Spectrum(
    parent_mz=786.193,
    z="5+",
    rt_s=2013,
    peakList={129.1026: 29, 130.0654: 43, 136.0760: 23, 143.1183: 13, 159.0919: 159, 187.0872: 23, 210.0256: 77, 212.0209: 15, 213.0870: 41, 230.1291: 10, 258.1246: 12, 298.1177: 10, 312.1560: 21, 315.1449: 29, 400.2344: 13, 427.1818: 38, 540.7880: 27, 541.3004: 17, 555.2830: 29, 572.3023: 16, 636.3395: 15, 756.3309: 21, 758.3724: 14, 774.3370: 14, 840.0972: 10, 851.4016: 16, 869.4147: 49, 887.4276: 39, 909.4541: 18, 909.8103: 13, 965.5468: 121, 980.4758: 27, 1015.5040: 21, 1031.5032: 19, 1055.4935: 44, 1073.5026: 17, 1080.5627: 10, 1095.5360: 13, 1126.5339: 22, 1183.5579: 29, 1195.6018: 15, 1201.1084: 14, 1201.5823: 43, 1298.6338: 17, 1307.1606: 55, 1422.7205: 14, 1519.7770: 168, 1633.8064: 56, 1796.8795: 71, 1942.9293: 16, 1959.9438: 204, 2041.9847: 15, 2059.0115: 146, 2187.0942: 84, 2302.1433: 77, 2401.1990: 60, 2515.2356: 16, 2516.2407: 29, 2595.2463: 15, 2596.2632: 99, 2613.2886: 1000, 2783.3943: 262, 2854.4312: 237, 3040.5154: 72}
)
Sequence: EWKDQSLWAGLPDVDKVYYNPNIDDHTLWRPR, very strong, 99%
Molecular formula: C180H260N48O52
Calculated monoisotopic mass: 3925.9176 Da
Residues the ladder does not order: E1-S6, N22-I23, H26-R32
Annotated peaks:
- imm Y, 136.08
- imm W, 159.09
- PD internal, 213.09
- WA-CO internal, 230.13
- WA internal, 258.12
- b2-H2O, 298.12
- PDV internal, 312.16
- WAG internal, 315.14
- PDVD internal, 427.18
- y8(2+), 540.79
- b6-H2O, 756.33
- b6, 774.34
- b7-H2O, 869.41
- b7, 887.43
- y22(3+), 909.45
- y7, 965.55
- y15(2+), 980.48
- b8-H2O, 1055.49
- b8, 1073.50
- y8, 1080.56
- b9-H2O, 1126.53
- b10-H2O, 1183.56
- y9, 1195.60
- y19(2+), 1201.11
- y21-NH3(2+), 1298.63
- y21(2+), 1307.16
- y11, 1422.72
- y12, 1519.78
- y13, 1633.81
- y14, 1796.88
- y15-NH3, 1942.93
- y15, 1959.94
- y16-NH3, 2041.98
- y16, 2059.01
- y17, 2187.09
- y18, 2302.14
- y19, 2401.20
- y20, 2516.24
- y21-H2O, 2595.25
- y21-NH3, 2596.26
- y21, 2613.29
- y23, 2783.39
- y24, 2854.43
- y25, 3040.52

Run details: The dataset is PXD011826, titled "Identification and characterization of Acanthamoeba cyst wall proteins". Species: Acanthamoeba castellanii str. Neff. Sample conditions: strain: Neff; material: purified mature cyst walls. The protease used was trypsin.